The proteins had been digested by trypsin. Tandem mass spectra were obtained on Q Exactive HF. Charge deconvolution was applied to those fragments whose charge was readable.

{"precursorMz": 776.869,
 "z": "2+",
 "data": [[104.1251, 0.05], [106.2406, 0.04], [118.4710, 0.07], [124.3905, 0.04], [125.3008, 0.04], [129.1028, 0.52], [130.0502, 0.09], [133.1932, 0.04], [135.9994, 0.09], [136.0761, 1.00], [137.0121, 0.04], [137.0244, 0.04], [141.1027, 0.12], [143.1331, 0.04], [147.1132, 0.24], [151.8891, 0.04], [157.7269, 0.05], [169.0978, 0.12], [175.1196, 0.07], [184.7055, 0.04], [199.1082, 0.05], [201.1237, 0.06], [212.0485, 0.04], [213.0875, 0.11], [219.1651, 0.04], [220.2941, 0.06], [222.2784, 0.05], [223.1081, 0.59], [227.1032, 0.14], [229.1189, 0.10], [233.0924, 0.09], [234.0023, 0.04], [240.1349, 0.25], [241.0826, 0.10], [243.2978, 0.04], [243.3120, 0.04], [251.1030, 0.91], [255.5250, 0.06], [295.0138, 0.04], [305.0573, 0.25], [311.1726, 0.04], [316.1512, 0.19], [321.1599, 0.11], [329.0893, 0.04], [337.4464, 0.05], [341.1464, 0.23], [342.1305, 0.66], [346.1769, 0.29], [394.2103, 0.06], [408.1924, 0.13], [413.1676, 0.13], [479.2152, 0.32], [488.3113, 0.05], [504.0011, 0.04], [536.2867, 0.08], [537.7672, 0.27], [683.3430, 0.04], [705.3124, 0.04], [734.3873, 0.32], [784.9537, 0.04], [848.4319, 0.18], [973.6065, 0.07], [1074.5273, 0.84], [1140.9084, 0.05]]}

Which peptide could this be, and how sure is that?
YSLDPENPTKSC[Propionamide]K
Chance of being right: 0.90

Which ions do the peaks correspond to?
y1-H2O at 129.10, imm. Y at 136.08, y1 at 147.11, internal PT at 199.11, internal SL at 201.12, internal DP at 213.09, a2 at 223.11, internal PE at 227.10, internal LD at 229.12, b2-H2O at 233.09, b2 at 251.10, internal SLD at 316.15, y2 at 321.16, internal PEN at 341.15, internal DPE at 342.13, b3-H2O at 346.18, y3 at 408.19, b4 at 479.22, y4 at 536.29, y9^2 at 537.77, b6 at 705.31, y6 at 734.39, y7 at 848.43, y9 at 1074.53